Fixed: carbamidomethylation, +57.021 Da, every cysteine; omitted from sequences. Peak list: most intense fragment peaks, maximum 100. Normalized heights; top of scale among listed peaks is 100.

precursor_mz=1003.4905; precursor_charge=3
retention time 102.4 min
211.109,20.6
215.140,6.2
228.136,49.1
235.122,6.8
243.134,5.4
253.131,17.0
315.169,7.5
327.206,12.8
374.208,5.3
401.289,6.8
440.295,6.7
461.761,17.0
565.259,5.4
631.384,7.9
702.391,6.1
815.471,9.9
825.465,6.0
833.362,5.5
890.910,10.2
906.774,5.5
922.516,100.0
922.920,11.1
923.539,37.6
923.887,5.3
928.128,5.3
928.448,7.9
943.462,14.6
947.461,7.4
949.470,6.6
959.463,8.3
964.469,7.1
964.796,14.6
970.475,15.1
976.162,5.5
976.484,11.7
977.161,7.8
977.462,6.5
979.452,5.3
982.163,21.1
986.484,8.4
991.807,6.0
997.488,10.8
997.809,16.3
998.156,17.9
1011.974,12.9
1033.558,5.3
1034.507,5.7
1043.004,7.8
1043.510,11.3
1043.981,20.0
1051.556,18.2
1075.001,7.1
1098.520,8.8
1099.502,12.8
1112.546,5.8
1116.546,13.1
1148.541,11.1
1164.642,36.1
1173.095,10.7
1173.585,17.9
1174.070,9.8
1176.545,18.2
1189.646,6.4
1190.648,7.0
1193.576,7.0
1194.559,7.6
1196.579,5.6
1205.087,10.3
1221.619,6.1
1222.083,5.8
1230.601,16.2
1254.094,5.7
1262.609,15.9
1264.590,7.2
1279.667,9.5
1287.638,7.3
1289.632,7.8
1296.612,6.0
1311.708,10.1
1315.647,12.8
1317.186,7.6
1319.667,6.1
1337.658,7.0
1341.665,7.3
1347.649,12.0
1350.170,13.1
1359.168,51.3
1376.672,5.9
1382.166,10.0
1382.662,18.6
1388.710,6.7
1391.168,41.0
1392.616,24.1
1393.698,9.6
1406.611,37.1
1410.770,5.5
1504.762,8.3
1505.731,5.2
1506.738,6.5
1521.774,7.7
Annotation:
* 401.289 = y3 +LLR
* 631.384 = y5 +TE
* 825.465 = y7 +GH
* 922.516 = y8 +P
* 461.761 = y8 2+
* 1051.556 = y9 +E
* 1164.642 = y10 +L
* 1279.667 = y11 +D
* 1521.774 = y13 +QN
* 1075.001 = y18 2+
* 1148.541 = y19 2+ +F
* 1205.087 = y20 2+ +L
* 1262.609 = y21 2+ +D
* 1347.649 = y23 2+ +GL
* 1391.168 = y24 2+ +S
* 228.136 = b2 +VQ
* 315.169 = b3 +S
* 1033.558 = y9-H2O
* 1504.762 = y13-NH3
* 1043.004 = y18-CH4SO 2+
* 1116.546 = y19-CH4SO 2+
* 1196.579 = y20-NH3 2+
* 1230.601 = y21-CH4SO 2+
* 1254.094 = y21-NH3 2+
* 1315.647 = y23-CH4SO 2+
* 1359.168 = y24-CH4SO 2+
* 1382.166 = y24-H2O 2+
* 1382.662 = y24-NH3 2+
* 211.109 = b2-NH3
* 997.488 = precursor-H2O 3+
* 997.809 = precursor-NH3 3+
* 1043.510 = y18-CH4SO 2+ isotope
Peptide call: VQSGLDLFSM[Oxidation]LLEQNDLEPGHTELLR with a calcium ion in place of two protons (+37.947 Da); the site is not settled (90%)
Protein: FAS-associated death domain protein (FADD, Q13158) | Neutral mass: 3007.450 Da

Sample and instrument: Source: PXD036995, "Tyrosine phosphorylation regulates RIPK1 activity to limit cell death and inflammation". In terms of species, the sample is from Homo sapiens. The study asks how tyrosine phosphorylation of RIPK1 regulates TNF-induced cell death and inflammation. For the proteomics part, Flag-tagged human RIPK1 was overexpressed in HEK293T cells and immunoprecipitated to identify associated proteins, including candidate kinases, by LC-MS/MS of excised gel bands. Recorded for this sample: strain: HEK293T; material: cells; genotype: overexpression of Flag-tagged human RIPK1; treatment: anti-Flag pull-down of Flag-RIPK1; extract: anti-Flag immunoprecipitate, in-gel tryptic digest. Protein digestion was performed with trypsin. Instrument: Orbitrap Fusion (fragmentation by HCD).